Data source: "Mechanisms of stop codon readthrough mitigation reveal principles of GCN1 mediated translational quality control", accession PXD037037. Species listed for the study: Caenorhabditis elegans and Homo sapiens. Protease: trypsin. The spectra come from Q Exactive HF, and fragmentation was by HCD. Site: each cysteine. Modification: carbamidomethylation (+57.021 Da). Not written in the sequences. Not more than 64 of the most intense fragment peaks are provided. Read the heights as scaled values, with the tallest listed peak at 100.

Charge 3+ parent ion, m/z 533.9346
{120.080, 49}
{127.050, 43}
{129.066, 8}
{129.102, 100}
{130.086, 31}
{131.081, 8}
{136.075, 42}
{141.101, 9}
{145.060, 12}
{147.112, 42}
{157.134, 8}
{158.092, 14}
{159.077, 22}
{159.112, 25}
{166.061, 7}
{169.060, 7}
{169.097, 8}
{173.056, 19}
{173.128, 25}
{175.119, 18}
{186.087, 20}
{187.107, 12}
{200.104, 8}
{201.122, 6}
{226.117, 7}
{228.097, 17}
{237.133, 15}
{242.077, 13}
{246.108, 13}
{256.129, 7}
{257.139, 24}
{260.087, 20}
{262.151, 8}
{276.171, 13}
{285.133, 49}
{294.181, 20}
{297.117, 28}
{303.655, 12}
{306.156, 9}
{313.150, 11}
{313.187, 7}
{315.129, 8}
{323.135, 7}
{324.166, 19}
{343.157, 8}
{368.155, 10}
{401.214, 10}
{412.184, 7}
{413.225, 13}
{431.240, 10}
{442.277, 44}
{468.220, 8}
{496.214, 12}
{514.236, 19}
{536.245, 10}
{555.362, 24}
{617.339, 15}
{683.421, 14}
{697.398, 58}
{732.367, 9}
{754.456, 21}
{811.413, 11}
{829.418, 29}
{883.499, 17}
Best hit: GDSVHFKPDSVHFK
ID confidence: 99%
Modified residues: none
Calculated monoisotopic mass: 1598.7841 Da
Precursor error: -1.4 ppm
Bond coverage: 9 of 13
Organism: Homo sapiens
Labelled peaks: 147.11 = y1 +K, 294.18 = y2 +F, 431.24 = y3 +H, 617.34 = y5 +SV, 732.37 = y6 +D, 829.42 = y7 +P, 173.06 = b2 +GD, 260.09 = b3 +S, 496.21 = b5 +VH, 129.10 = y1-H2O, 130.09 = y1-NH3, 276.17 = y2-H2O, 811.41 = y7-H2O, 242.08 = b3-H2O, 145.06 = a2, 468.22 = a5, 306.16 = internal SVH-H2O, 324.17 = internal SVH, 536.25 = internal PDSVH, 120.08 = Imm-F